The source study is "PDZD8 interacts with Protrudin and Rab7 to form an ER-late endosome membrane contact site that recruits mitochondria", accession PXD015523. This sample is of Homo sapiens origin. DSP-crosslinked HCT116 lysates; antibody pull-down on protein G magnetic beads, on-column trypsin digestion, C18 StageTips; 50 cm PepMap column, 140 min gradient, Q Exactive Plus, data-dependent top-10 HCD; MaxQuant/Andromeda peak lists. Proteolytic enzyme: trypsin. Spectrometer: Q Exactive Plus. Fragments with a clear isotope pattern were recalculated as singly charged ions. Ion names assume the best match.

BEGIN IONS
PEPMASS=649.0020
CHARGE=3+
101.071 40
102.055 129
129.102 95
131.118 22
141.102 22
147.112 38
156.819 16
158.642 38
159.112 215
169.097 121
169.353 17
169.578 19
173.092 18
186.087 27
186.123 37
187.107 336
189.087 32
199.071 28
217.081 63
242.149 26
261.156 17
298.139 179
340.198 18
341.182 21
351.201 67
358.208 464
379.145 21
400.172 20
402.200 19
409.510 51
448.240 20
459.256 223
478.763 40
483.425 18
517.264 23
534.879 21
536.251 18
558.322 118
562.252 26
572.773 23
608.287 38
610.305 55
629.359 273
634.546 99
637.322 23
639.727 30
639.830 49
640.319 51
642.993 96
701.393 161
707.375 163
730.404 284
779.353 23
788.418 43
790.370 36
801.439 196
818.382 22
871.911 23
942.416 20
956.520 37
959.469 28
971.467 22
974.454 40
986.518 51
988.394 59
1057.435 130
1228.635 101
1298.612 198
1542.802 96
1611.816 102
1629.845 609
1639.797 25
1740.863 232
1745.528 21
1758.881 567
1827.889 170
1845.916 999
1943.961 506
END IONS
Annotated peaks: 147.112 y1 +K | 261.156 y2 +N | 358.208 y3 +P | 459.256 y4 +T | 558.322 y5 +V | 629.359 y6 +A | 730.404 y7 +T | 801.439 y8 +A | 986.518 y10 +GQ | 1228.635 y12 +LE | 707.375 y14^2 +GK | 1542.802 y15 +E | 1629.845 y16 +S | 1758.881 y17 +E | 1845.916 y18 +S | 187.107 b2 +VS | 959.469 b9 | 572.773 b11^2 +GQ | 608.287 b12^2 +A | 129.102 y1-H2O | 340.198 y3-H2O | 341.182 y3-NH3 | 1611.816 y16-H2O | 1740.863 y17-H2O | 1827.889 y18-H2O | 169.097 b2-H2O | 298.139 b3-H2O | 1298.612 b13-H2O | 159.112 a2 | 642.993 parent-H2O^3 | 173.092 internal-AT | 186.087 internal-GQ | 186.123 internal-GK | 189.087 internal-SE-CO | 199.071 internal-SE-H2O | 217.081 internal-SE | 101.071 imm Q | 102.055 imm E
Call: VSESEGKLEGQATAVTPNK
Match probability: 0.99
Other candidates: -
Calculated monoisotopic mass: 1943.9800 Da
Precursor mass error: +2.1 ppm
Intensity explained: 76%
Cleavages seen: 15 of 18
Source protein: Oxysterol-binding protein-related protein 11 (OSBPL11, Q9BXB4)
Position in protein: 12-30
Taxon: Homo sapiens
Neutral mass: 1943.984 Da